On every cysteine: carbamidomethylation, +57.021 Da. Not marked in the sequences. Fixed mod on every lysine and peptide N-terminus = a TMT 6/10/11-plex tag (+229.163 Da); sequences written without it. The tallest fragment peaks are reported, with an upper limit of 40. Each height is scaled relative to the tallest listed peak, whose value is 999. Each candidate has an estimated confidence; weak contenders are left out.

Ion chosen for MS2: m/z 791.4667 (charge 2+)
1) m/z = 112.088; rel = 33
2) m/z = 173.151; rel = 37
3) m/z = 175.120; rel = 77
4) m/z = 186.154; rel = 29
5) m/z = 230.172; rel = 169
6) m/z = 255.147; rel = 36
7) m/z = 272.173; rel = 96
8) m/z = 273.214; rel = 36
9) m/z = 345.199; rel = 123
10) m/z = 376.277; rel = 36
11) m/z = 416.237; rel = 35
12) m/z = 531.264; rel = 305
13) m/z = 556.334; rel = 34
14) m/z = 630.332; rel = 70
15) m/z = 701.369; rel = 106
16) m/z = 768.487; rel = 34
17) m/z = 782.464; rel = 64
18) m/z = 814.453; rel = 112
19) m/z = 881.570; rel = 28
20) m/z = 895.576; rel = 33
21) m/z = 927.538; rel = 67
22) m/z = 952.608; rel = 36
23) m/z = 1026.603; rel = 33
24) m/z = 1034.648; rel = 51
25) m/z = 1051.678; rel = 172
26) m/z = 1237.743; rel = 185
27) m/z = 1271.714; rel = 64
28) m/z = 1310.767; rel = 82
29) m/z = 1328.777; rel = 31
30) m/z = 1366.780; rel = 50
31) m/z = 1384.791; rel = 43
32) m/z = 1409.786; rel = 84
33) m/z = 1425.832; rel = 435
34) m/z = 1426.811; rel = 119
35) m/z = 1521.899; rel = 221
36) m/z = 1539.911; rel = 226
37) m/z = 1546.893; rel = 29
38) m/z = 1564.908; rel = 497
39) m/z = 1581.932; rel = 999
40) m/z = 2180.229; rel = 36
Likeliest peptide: DADVALLVGARPR
P(correct): 99%
Modifications: only the fixed ones; Elemental formula: C66[13C]4H121N20[15N]O20; Calculated mass: 1580.9201 Da; Precursor error: -0.8 ppm; Share of listed intensity explained: 60%; Bonds covered: 10 of 12; Source protein: Malate dehydrogenase (mdh, Q0K8F5); Species: Cupriavidus necator; Measured neutral mass: 1580.919 Da; Residues the ladder does not order: G9-R11
Fragment annotation:
* 112.088 = Imm-R-NH3
* 175.120 = y1
* 230.172 = intact tag
* 255.147 = y2-NH3
* 272.173 = y2
* 345.199 = b1
* 416.237 = b2
* 531.264 = b3
* 556.334 = y5
* 630.332 = b4
* 701.369 = b5
* 768.487 = y7
* 782.464 = parent-H2O(2+)
* 814.453 = b6
* 881.570 = y8
* 927.538 = b7
* 952.608 = y9
* 1026.603 = b8
* 1034.648 = y10-NH3
* 1051.678 = y10
* 1237.743 = y12
* 1310.767 = b11
* 1581.932 = parent

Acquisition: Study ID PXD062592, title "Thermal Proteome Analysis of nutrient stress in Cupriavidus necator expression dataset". Organism(s): Cupriavidus necator H16. The sample: strain: H16; material: cells. The protease used was trypsin. Acquisition was done on Q Exactive. Fragment peaks have been charge-reduced to 1+ wherever their charge could be determined.